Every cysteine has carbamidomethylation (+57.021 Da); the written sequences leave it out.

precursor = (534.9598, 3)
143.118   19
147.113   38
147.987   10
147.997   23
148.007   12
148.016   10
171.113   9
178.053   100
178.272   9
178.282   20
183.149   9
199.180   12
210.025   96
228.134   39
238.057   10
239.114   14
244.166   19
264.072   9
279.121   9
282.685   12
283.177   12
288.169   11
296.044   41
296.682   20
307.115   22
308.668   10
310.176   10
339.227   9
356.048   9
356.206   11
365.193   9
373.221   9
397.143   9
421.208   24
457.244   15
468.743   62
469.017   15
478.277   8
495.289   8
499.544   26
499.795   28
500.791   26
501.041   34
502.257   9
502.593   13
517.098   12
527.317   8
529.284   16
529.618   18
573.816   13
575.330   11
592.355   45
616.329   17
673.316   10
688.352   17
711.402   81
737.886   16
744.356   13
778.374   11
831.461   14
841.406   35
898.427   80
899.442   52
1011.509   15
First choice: KVVQHLGPATDFYK (very high, 99%)
Chemical formula: C75H115N19O20
Calculated mass: 1601.8566 Da
Matched intensity: 31%
Backbone bonds with an ion: 10 of 13
Protein match: Protein transport protein Sec24B (SEC24B, O95487)
Protein positions: 836-849
Species: Homo sapiens
Neutral mass: 1601.858 Da
Cleavage: one end was not made by the enzyme
Peak assignments:
143.118   19 ?
147.113   38 y1
147.987   10 ?
147.997   23 ?
148.007   12 ?
148.016   10 ?
171.113   9 ?
178.053   100 ?
178.272   9 ?
178.282   20 ?
183.149   9 ?
199.180   12 ?
210.025   96 ?
228.134   39 ?
238.057   10 ?
239.114   14 ?
244.166   19 ?
264.072   9 ?
279.121   9 ?
282.685   12 ?
283.177   12 ?
288.169   11 b5-17^2
296.044   41 ?
296.682   20 b5^2
307.115   22 ?
308.668   10 ?
310.176   10 y2
339.227   9 ?
356.048   9 ?
356.206   11 ?
365.193   9 internal VQH
373.221   9 b7-17^2
397.143   9 ?
421.208   24 y7^2
457.244   15 y3
468.743   62 ?
469.017   15 ?
478.277   8 internal VQHL
495.289   8 ?
499.544   26 ?
499.795   28 ?
500.791   26 ?
501.041   34 ?
502.257   9 ?
502.593   13 ?
517.098   12 ?
527.317   8 ?
529.284   16 parent-17^3
529.618   18 parent-17^3 isotope
573.816   13 b11^2
575.330   11 b5-17
592.355   45 b5
616.329   17 ?
673.316   10 y5
688.352   17 y12^2
711.402   81 ?
737.886   16 y13^2
744.356   13 y6
778.374   11 ?
831.461   14 ?
841.406   35 y7
898.427   80 y8
899.442   52 ?
1011.509   15 y9

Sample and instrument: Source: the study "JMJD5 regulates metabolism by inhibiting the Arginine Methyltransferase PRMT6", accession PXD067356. The study's record names Homo sapiens and Mus musculus. Experimental condition: genotype: JMJD5 wild type. The digestion used trypsin. Data were collected with HCD fragmentation on Orbitrap Fusion Lumos.